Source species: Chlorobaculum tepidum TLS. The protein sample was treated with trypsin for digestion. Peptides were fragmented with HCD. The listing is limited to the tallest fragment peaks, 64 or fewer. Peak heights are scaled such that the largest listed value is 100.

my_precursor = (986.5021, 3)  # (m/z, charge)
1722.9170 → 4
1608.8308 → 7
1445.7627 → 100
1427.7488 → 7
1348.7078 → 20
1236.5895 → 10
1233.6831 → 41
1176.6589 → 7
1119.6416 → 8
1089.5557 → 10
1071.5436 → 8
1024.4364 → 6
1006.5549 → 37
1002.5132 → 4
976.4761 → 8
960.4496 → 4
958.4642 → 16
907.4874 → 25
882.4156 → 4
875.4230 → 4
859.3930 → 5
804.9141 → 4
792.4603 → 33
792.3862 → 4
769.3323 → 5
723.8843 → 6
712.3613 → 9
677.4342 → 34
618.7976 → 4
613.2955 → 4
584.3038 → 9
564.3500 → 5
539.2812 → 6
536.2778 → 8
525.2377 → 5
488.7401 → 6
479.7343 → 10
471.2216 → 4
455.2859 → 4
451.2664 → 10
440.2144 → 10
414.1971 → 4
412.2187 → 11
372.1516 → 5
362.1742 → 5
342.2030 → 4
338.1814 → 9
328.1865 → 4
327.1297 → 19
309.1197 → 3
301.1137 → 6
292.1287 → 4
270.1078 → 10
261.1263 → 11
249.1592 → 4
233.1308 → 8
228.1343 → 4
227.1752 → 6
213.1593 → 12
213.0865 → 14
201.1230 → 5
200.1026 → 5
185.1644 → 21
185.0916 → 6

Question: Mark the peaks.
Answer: y2+ = 338.18, y3+ = 451.27, y4+ = 564.35, y5+ = 677.43, y6+ = 792.46, y7+ = 907.49, y8+ = 1006.55, y9+ = 1119.64, y10+ = 1176.66, y11+ = 1233.68, y12+ = 1348.71, y13+ = 1445.76, y14+ = 1608.83, y14++ = 804.91, b2+ = 213.16, b3+ = 328.19, b6+ = 584.30, b7+ = 712.36, b8+ = 875.42, b9+ = 976.48, b10+ = 1089.56, b11+ = 1236.59, y13-H2O+ = 1427.75, b9-H2O+ = 958.46, b10-H2O+ = 1071.54, a2+ = 185.16, internal PD-CO = 185.09, internal QA = 200.10, internal PD = 213.09, internal LI = 227.18, internal GGI = 228.13, internal LM[Oxidation]-CO = 233.13, internal LM[Oxidation] = 261.13, internal PDG = 270.11, internal QY = 292.13, internal DGQ = 301.11, internal PDGG = 327.13, internal DLI = 342.20, internal TLM[Oxidation] = 362.17, internal DGQA = 372.15, internal PDGGI = 440.21, internal DLII = 455.29, internal YTLM[Oxidation] = 525.24, internal PDGGIV = 539.28

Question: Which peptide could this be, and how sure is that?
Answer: {"IVDGQAQYTLM[Oxidation]LYPDGGIVDDLIIYR": "very strong, 99%"}

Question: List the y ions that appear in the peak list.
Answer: y2, y3, y4, y5, y6, y7, y8, y9, y10, y11, y12, y13 and y14.

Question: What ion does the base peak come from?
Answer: The ion y13+ accounts for m/z 1445.7627: the last 13 residues (PDGGIVDDLIIYR), charge 1+.

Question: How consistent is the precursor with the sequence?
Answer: Calculation gives m/z 986.5037, hence an error of -1.6 ppm.